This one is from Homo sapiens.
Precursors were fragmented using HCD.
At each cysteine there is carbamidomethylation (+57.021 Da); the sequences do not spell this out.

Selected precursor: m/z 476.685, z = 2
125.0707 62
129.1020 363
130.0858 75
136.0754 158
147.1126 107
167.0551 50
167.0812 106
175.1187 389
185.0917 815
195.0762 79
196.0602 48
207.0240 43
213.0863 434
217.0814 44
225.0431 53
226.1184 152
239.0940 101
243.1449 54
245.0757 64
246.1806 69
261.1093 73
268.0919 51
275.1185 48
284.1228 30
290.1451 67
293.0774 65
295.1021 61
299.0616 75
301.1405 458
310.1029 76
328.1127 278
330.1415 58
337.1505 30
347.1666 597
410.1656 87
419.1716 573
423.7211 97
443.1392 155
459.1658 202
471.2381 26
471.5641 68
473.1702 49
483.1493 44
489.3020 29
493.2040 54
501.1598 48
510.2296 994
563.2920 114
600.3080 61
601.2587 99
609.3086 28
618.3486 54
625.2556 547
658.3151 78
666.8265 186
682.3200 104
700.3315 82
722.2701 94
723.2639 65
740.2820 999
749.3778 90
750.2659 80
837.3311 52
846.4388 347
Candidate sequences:
* DPDDYGDR (99%)
Elemental formula: C38H53N11O18
Explained intensity: 61%
Bond coverage: 7 of 7
From protein: Calpain-1 catalytic subunit (CAPN1, P07384)
Position in protein: 406-413
Taxon: Homo sapiens
Neutral mass: 951.355 Da
Stretches of unproven order: none
Assigned peaks:
136.0754	imm Y
175.1187	y1
185.0917	a2
195.0762	b2-H2O
213.0863	b2
290.1451	y2
310.1029	b3-H2O
328.1127	b3
330.1415	y3-NH3
347.1666	y3
410.1656	y7-H2O^2+
419.1716	y7^2+
443.1392	b4
493.2040	y4-NH3
510.2296	y4
625.2556	y5
722.2701	y6-H2O
740.2820	y6
837.3311	y7